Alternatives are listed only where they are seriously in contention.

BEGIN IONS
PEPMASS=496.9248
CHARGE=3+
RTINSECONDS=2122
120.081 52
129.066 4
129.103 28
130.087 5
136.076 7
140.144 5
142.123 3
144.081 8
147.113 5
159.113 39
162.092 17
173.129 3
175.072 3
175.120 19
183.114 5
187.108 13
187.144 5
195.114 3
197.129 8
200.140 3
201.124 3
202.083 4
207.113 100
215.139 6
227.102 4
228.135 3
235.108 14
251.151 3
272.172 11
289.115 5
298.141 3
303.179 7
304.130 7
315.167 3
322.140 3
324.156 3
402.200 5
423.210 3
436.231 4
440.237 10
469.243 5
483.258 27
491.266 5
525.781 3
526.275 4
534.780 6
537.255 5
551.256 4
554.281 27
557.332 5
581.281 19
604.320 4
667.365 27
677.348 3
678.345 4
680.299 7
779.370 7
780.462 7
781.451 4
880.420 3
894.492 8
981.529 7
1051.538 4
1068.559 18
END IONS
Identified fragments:
y1 +R 175.12
y2 +Q 303.18
y3 +H 440.24
y4 +N 554.28
y5 +I 667.37
y7 +NL 894.49
y8 +S 981.53
y8 2+ 491.27
y9 +S 1068.56
y9 2+ 534.78
b2 +SF 235.11
b3 +S 322.14
y3-NH3 423.21
y4-NH3 537.26
y9-NH3 1051.54
y9-H2O 2+ 525.78
b3-H2O 304.13
a2 207.11
int(SV-CO) 159.11
int(SS) 175.07
int(SV) 187.11
int(NL-CO) 200.14
int(SN) 202.08
int(NL) 228.14
int(SSN) 289.12
int(SNL) 315.17
int(SSNL) 402.20
imm. F 120.08
Best candidate: SFSVSSNLINHQR - 0.99
Modified residues: none
Elemental formula: C63H101N21O21
Error: +3.0 ppm
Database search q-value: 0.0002
Protein: Zinc finger protein 629 (ZNF629, Q9UEG4)
Position in protein: 410-422
Species: Homo sapiens
Measured neutral mass: 1487.753 Da

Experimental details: Origin (species): Homo sapiens. The sample: strain: HEK293T; material: cells; genotype: Flag-YAP with HA-TAK1 overexpression; extract: anti-Flag immunoprecipitate (YAP). Digestion protease: trypsin. Instrument: LTQ Orbitrap Elite (fragmentation by HCD).